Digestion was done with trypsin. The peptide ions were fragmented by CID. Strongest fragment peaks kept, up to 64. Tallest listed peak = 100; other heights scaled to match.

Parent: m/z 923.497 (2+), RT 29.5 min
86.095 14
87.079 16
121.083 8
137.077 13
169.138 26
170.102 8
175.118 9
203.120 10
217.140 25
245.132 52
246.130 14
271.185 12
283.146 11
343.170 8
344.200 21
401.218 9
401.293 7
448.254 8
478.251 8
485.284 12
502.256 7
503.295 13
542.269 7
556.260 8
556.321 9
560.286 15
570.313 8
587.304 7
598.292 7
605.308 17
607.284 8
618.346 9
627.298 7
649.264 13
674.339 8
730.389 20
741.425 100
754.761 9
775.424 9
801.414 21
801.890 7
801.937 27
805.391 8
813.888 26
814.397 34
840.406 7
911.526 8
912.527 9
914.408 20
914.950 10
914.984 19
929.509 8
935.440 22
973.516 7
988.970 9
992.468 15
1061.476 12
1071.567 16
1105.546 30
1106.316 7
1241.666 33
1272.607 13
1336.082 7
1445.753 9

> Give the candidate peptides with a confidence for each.
IMVGGFGLC(+57.02)GIPENLIR (strong)

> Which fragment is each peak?
86.095 (imm. L/I), 175.118 (y1), 217.140 (a2), 245.132 (b2), 344.200 (b3), 401.218 (b4), 401.293 (y3), 587.304 (b6-H2O), 605.308 (b6), 741.425 (y6), 775.424 (b8), 801.414 (y15++), 911.526 (y8), 912.527 (y8 isotope), 914.984 (precursor-NH3++), 935.440 (b9), 992.468 (b10), 1071.567 (y9), 1105.546 (b11), 1241.666 (y11), 1445.753 (y13)

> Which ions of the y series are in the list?
y1, y3, y6, y8, y9, y11, y13 and y15.

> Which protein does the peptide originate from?
3-oxoacid CoA-transferase (OXCT2, A0A9L0S1J1), residues 161 to 177.

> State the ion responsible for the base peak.
Peak m/z 741.425 -> y6: the last 6 residues (PENLIR), charge 1+.